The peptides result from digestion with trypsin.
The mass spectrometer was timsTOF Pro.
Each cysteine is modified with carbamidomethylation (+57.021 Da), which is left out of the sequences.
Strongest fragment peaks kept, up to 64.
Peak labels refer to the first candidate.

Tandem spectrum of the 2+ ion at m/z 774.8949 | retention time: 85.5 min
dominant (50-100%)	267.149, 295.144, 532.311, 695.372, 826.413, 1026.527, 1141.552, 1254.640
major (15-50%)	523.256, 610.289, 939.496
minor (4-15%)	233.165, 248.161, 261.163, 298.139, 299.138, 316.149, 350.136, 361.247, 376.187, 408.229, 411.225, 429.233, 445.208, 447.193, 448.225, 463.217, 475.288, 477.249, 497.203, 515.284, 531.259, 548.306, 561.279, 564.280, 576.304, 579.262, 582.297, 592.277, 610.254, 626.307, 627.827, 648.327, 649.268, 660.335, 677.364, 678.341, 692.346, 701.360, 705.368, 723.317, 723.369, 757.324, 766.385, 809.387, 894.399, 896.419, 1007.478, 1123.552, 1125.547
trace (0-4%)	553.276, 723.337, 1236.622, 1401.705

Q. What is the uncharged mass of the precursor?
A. 1547.775 Da, calculated as (m/z − 1.00728) × 2.

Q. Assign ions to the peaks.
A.
248.161  y2 +TK
361.247  y3 +L
475.288  y4 +N
532.311  y5 +G
695.372  y6 +Y
826.413  y7 +M
939.496  y8 +L
1026.527  y9 +S
1141.552  y10 +D
1254.640  y11 +I
627.827  y11^2
1401.705  y12 +F
701.360  y12^2
295.144  b2 +FF
408.229  b3 +I
523.256  b4 +D
610.289  b5 +S
723.369  b6 +L
515.284  y5-17
677.364  y6-18
678.341  y6-17
809.387  y7-17
1123.552  y10-18
1236.622  y11-18
692.346  y12-18^2
592.277  b5-18
705.368  b6-18
267.149  a2
582.297  a5
766.385  parent-17^2
298.139  internal IDS-18
316.149  internal IDS
376.187  internal FID
429.233  internal IDSL
447.193  internal DSLM
463.217  internal FIDS

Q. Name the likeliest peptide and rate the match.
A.
  FFIDSLMYGNLTK (0.99)

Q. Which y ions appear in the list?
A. y2, y3, y4, y5, y6, y7, y8, y9, y10, y11 and y12.